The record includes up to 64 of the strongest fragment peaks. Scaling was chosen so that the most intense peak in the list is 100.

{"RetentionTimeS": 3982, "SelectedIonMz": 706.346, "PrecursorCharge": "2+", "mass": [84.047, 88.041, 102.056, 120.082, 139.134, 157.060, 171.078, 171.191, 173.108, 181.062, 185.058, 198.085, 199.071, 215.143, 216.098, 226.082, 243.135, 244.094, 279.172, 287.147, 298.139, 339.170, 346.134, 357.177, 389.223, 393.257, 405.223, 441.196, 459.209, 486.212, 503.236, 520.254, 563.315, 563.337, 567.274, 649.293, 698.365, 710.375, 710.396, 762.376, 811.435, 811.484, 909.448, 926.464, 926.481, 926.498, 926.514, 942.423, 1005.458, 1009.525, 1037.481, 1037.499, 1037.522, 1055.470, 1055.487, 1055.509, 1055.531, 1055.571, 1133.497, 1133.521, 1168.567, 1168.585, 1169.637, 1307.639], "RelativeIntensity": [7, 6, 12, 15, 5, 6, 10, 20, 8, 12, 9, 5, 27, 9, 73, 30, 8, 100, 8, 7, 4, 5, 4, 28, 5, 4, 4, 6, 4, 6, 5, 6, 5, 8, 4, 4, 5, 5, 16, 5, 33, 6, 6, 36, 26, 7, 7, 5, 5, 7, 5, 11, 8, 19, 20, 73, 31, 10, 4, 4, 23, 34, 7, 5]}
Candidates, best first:
- NEIEDTFRQFL - 99%
Calculated mass: 1410.6779 Da
Share of listed intensity explained: 58%
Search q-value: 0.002
From protein: V-type proton ATPase subunit F (ATP6V1F, Q16864)
Protein positions: 46-56
Organism: Homo sapiens
Stretches of unproven order: N1-E2, F10-L11
Ion assignments: imm. E 102.056, imm. F 120.082, a2 216.098, b2-H2O 226.082, int EI 243.135, b2 244.094, y2 279.172, b3-H2O 339.170, b3 357.177, int TFR 405.223, int IEDT 459.209, b4 486.212, b8++ 503.236, int DTFR 520.254, y4 563.337, b9++ 567.274, y5 710.396, y6 811.435, y7-NH3 909.448, y7 926.481, b8 1005.458, y8-H2O 1037.499, y8 1055.509, b9 1133.521, y9 1168.585

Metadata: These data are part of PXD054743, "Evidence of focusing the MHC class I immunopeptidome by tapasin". This one is from Homo sapiens. Sample conditions: strain: LCL 721.220; material: B-lymphoblast cell line; genotype: HLA-B*44:02 with tapasin; extract: MHC class I immunoaffinity purified peptides, acid eluted; fraction: 1. Digestion protocol: none (no protease). Which instrument? TripleTOF 5600.